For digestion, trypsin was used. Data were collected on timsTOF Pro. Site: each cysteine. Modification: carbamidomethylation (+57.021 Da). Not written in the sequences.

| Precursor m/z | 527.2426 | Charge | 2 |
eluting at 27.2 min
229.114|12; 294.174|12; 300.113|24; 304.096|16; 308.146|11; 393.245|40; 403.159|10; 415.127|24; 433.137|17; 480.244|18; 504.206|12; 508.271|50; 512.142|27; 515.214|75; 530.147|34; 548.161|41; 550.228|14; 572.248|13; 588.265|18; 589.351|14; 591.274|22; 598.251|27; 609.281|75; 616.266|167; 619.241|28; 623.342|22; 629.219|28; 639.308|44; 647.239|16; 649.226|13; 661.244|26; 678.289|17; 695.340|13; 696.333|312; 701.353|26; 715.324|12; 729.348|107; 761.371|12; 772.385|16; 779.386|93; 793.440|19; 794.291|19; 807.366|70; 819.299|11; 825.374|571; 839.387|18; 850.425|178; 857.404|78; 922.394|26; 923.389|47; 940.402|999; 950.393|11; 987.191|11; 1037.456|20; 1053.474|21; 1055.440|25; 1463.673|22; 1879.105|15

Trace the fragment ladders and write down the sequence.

Precursor neutral mass is 1052.471 Da (m/z 527.2426, charge state 2+).

Start at 19.018 (water plus a proton) and follow the y series from the C-terminus:
y2 294.174: +275.156 = possibly F + K
y3 393.245: +99.071 = V
y4 508.271: +115.026 = D
y5 639.308: +131.037 = M
y6 696.333: +57.025 = G
y7 825.374: +129.041 = E
y8 940.402: +115.028 = D
From: last y ion; to: whole peptide (MH+); difference: 113.08 = L/I

With a proton (1.007) as the starting point, the b ladder from the N-terminus reads:
b2 229.114: +228.107 = possibly D + L/I, or E + V, or M + P
b? 661.244: +432.130 = residues not identified by this step
Going from the last b ion to the whole peptide (MH+ minus water): 374.22 = residues not identified by this step

Reading, N- to C-terminus: LDEGMDV<gap 275.156> (unresolved stretches are given as masses). Mass does not tell L from I, so L stands for either.

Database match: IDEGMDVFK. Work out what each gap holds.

275.156: FK, 275.163 by calculation
Total: 1052.485 Da calculated, 1052.471 Da from the precursor.

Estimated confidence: 99%
Peak assignments: 940.402 y8 | 825.374 y7 | 696.333 y6 | 807.366 y7-H2O | 508.271 y4 | 639.308 y5 | 393.245 y3 | 661.244 b6 | 922.394 y8-H2O | 433.137 DEGM internal | 229.114 b2 | 294.174 y2 | 403.159 GMDV internal
Likely also present: RQDDTIAGIEGEFK, 3+, precursor 526.92. Ions: 480.244 y4 | 515.214 b4 | 609.281 y5 | 616.266 b5 | 729.348 b6 | 779.386 y7 | 850.425 y8 | 857.404 b8